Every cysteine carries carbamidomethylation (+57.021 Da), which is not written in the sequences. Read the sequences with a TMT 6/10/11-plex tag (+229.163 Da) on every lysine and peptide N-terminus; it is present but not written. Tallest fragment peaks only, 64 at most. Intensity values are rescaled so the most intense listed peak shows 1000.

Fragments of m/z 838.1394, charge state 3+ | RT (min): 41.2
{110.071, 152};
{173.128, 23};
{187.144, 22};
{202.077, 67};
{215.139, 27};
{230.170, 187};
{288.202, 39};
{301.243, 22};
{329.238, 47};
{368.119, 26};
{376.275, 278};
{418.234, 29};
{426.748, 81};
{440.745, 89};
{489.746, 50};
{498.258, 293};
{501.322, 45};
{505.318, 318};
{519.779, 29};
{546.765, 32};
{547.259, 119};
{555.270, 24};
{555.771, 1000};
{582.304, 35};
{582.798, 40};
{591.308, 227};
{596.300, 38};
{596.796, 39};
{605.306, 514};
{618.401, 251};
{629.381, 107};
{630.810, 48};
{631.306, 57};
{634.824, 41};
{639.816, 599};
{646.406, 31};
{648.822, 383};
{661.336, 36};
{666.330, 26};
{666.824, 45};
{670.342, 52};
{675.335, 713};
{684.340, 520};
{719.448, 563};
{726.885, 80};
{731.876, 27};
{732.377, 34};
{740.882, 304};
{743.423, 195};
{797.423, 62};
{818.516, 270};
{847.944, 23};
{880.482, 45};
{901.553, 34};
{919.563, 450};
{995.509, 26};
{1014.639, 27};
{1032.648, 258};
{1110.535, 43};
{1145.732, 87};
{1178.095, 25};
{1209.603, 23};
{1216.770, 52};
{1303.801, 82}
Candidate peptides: {"VTAQNHDDVSALLTVTLEK": 0.99}
PTMs: only the fixed ones
Elemental formula: C104[13C]8H188N26[15N]2O36
Precursor mass error: +0.5 ppm
Matched intensity: 89%
Cleavages seen: 17 of 18
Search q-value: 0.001
Peak assignments:
376.275,y1
505.318,y2
618.401,y3
719.448,y4
818.516,y5
919.563,y6
1032.648,y7
1145.732,y8
1216.770,y9
1303.801,y10
329.238,b1
501.322,b3
629.381,b4
743.423,b5
880.482,b6
440.745,b6 2+
995.509,b7
498.258,b7 2+
1110.535,b8
555.771,b8 2+
1209.603,b9
605.306,b9 2+
648.822,b10 2+
684.340,b11 2+
740.882,b12 2+
797.423,b13 2+
847.944,b14 2+
901.553,y6-H2O
1014.639,y7-H2O
489.746,b7-NH3 2+
546.765,b8-H2O 2+
547.259,b8-NH3 2+
596.300,b9-H2O 2+
596.796,b9-NH3 2+
639.816,b10-H2O 2+
675.335,b11-H2O 2+
731.876,b12-H2O 2+
301.243,a1
187.144,LT-CO internal
215.139,LT internal
368.119,HDD internal
110.071,immonium H
230.170,tag ion
732.377,b12-H2O 2+ M+1

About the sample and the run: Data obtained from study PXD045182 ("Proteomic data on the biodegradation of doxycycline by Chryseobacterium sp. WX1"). The sample material stems from Chryseobacterium sp. P567. Sample details: strain: WX1; material: cells; time: 24 h; medium: doxycycline degradation medium. Peptides were produced with trypsin as the protease. Fragment spectra were generated by HCD and measured on Orbitrap Exploris 480.